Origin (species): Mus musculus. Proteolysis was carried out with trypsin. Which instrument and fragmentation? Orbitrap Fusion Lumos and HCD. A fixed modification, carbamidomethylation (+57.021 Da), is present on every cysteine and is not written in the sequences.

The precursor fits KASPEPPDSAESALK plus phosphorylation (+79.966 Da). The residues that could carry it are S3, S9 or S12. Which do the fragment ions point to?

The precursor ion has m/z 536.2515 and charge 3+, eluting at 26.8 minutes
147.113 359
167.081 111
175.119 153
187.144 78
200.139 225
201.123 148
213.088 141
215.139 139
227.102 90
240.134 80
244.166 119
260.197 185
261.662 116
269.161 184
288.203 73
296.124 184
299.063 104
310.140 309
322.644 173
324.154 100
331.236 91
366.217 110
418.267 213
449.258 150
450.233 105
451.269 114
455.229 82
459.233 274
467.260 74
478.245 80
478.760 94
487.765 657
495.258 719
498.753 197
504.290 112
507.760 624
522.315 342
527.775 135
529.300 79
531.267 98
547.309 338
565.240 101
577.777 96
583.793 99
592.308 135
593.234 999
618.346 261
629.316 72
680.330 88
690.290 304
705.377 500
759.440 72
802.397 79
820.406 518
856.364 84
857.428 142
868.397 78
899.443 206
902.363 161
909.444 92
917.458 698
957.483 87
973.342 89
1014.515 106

With the modification at S3, the peptide reads KAS(ph)PEPPDSAESALK. y10^2 at 507.760, b5 at 593.234 and y9 at 917.458: consistent with S3, not with S9. The observation of y10^2 at 507.760, b5 at 593.234 and y9 at 917.458 is consistent with S3 and inconsistent with S12.

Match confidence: 0.99
Assigned peaks:
147.113 y1
200.139 b2
201.123 y4-NH3^2
213.088 PD internal
227.102 PE internal
260.197 y2
269.161 b3-H3PO4
310.140 PPD internal
324.154 PEP internal
331.236 y3
366.217 b4-H3PO4
418.267 y4
450.233 y9-H2O^2
459.233 y9^2
495.258 b5-H3PO4
498.753 y10-H2O^2
507.760 y10^2
529.300 y5-H2O
547.309 y5
565.240 a5
592.308 b6-H3PO4
593.234 b5
618.346 y6
690.290 b6
705.377 y7
802.397 y8-H2O
820.406 y8
899.443 y9-H2O
902.363 b8
917.458 y9
1014.515 y10